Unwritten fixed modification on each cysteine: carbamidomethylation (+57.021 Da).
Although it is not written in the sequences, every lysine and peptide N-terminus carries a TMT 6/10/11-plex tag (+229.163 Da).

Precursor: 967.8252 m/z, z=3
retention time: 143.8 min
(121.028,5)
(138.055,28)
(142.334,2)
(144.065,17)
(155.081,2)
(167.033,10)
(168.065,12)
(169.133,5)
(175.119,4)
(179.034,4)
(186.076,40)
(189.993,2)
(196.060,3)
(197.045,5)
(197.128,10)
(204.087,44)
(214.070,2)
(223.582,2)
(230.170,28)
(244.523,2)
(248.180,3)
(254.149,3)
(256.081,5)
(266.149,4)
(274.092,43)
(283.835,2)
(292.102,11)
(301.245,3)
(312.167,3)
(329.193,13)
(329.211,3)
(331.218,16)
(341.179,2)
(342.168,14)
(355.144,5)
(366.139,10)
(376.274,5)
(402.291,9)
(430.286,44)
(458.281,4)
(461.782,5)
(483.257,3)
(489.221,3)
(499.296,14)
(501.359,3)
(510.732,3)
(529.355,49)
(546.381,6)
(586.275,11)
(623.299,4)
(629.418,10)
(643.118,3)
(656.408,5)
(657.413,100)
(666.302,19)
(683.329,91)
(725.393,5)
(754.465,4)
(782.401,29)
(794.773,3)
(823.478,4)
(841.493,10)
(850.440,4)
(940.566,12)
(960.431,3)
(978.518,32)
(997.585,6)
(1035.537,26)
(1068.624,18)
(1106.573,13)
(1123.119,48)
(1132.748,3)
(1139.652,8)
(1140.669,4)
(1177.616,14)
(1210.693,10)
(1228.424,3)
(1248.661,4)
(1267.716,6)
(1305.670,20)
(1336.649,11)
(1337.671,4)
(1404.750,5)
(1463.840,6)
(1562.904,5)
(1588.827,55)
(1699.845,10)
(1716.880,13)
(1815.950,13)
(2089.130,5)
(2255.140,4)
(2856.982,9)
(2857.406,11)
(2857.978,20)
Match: TVVQPSVGAAAGPVVPPCPGR with O-linked sugar of composition HexNAc1Hex1NeuAc1 (+656.228 Da) (unlocalised)
ID confidence: 0.90
Annotation: 175.12 [y1], 329.19 [y3], 489.22 [y4], 586.28 [y5], 683.33 [y6], 342.17 [y6 2+], 782.40 [y7], 978.52 [y9], 1035.54 [y10], 1106.57 [y11], 1177.62 [y12], 1248.66 [y13], 1305.67 [y14], 1404.75 [y15], 1588.83 [y17], 1716.88 [y18], 1815.95 [y19], 331.22 [b1], 430.29 [b2], 529.36 [b3], 657.41 [b4], 754.47 [b5], 841.49 [b6], 940.57 [b7], 997.59 [b8], 1068.62 [b9], 1139.65 [b10], 1210.69 [b11], 1267.72 [b12], 1463.84 [b14], 1562.90 [b15], 312.17 [y3-NH3], 666.30 [y6-NH3], 1699.85 [y18-NH3], 850.44 [y18-NH3 2+], 402.29 [a2], 501.36 [a3], 629.42 [a4], 138.06 [oxonium HexNAc fragment], 144.07 [oxonium HexNAc fragment], 168.07 [oxonium HexNAc-2H2O], 186.08 [oxonium HexNAc-H2O], 204.09 [oxonium HexNAc], 274.09 [oxonium NeuAc-H2O], 292.10 [oxonium NeuAc], 366.14 [oxonium HexHexNAc], 1123.12 [Y0 2+], 155.08 [int. GP], 169.13 [int. PV-CO], 197.13 [int. PV], 254.15 [int. GPV], 341.18 [int. PSVG], 355.14 [int. PPC], 483.26 [int. PSVGAA], 230.17 [tag ion]

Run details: The biological material was derived from Homo sapiens. Recorded for this sample: material: lung tissue; clinical group: never-smoker lung adenocarcinoma without EGFR or ALK alteration; extract: tryptic peptides, high-pH reversed-phase fraction, global proteome; fraction: 12. Digestion of the proteins employed trypsin. The instrument in this experiment was Q Exactive; ions were fragmented by HCD.